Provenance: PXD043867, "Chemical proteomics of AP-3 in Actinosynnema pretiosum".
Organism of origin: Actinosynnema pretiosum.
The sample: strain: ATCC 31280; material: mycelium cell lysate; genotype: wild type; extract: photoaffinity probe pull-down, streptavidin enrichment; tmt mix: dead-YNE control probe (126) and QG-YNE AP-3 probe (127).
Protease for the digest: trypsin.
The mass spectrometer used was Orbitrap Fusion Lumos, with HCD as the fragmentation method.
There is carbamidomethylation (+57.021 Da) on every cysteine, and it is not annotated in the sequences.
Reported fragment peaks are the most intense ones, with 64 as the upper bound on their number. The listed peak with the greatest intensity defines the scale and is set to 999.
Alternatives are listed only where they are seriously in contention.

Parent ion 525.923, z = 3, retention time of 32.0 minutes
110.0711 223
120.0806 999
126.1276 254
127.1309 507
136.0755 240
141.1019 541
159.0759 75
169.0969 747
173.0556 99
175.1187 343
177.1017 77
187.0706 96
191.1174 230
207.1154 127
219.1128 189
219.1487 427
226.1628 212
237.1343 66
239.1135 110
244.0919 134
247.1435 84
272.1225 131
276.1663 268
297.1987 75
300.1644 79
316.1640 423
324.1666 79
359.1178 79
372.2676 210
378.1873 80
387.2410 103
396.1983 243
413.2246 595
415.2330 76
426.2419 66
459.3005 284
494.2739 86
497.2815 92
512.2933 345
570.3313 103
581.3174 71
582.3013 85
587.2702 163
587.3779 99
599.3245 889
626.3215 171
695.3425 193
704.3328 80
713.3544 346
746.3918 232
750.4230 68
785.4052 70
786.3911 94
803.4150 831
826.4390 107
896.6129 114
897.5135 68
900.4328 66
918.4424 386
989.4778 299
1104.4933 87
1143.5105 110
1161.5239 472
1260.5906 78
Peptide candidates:
1) PAFVGDADGFSVHTR | high
Mods: none
Formula: C70H102N20O22
Theoretical neutral mass: 1574.7478 Da
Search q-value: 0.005
Source protein: Biotin-dependent acyl-coenzyme A carboxylase alpha3 subunit (KCV87_23990, A0AA45L456)
Residues: 429-443
Species: Actinosynnema pretiosum
Order taken from the database: P1-A2, G5-D6
Peak annotations:
110.0711 223 immonium H
120.0806 999 immonium F
126.1276 254 ?
127.1309 507 ?
136.0755 240 ?
141.1019 541 a2
159.0759 75 int. DA-CO
169.0969 747 b2
173.0556 99 int. GD
175.1187 343 y1
177.1017 77 ?
187.0706 96 int. DA
191.1174 230 int. AF-CO
207.1154 127 y3++
219.1128 189 int. AF
219.1487 427 int. FV-CO
226.1628 212 ?
237.1343 66 int. VH
239.1135 110 int. HT
244.0919 134 int. GDA
247.1435 84 int. FV
272.1225 131 int. VGD
276.1663 268 y2
297.1987 75 ?
300.1644 79 y5++
316.1640 423 b3
324.1666 79 int. SVH
359.1178 79 int. GDAD
372.2676 210 ?
378.1873 80 ?
387.2410 103 a4
396.1983 243 y3-NH3
413.2246 595 y3
415.2330 76 b4
426.2419 66 ?
459.3005 284 ?
494.2739 86 ?
497.2815 92 ?
512.2933 345 y4
570.3313 103 ?
581.3174 71 y5-H2O
582.3013 85 y5-NH3
587.2702 163 ?
587.3779 99 ?
599.3245 889 y5
626.3215 171 ?
695.3425 193 ?
704.3328 80 y13++
713.3544 346 ?
746.3918 232 y6
750.4230 68 ?
785.4052 70 y7-H2O
786.3911 94 y7-NH3
803.4150 831 y7
826.4390 107 ?
896.6129 114 ?
897.5135 68 ?
900.4328 66 y8-H2O
918.4424 386 y8
989.4778 299 y9
1104.4933 87 ?
1143.5105 110 y11-H2O
1161.5239 472 y11
1260.5906 78 y12